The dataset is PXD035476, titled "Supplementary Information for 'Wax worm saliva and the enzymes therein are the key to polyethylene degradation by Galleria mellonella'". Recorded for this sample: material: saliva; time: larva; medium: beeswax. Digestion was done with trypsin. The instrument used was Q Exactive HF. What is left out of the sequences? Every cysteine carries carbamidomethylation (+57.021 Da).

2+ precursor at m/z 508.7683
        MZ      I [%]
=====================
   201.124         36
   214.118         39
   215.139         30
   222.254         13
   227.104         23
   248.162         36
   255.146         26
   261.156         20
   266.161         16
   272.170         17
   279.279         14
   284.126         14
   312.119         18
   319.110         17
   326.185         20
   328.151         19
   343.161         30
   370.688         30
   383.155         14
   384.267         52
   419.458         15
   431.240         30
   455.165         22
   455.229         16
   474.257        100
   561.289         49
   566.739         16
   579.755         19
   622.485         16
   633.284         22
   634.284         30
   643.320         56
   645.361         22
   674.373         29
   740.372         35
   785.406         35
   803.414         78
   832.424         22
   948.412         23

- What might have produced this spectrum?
  NVELSPETK
How sure: 99%

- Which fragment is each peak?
  214.118 = b2 | 248.162 = y2 | 328.151 = int. PET | 343.161 = b3 | 474.257 = y4 | 561.289 = y5 | 674.373 = y6 | 785.406 = y7-H2O | 803.414 = y7

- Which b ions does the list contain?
  b2 and b3.

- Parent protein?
  Clavesin-1 (LOC113516651, A0A6J1WNX1), residues 11 to 19; it is shared, with other genes numbering 1.

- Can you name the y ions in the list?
  y2, y4, y5, y6 and y7.

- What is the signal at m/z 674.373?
  You are looking at y6 at m/z 674.373, which corresponds to the last 6 residues (LSPETK), charge 1+.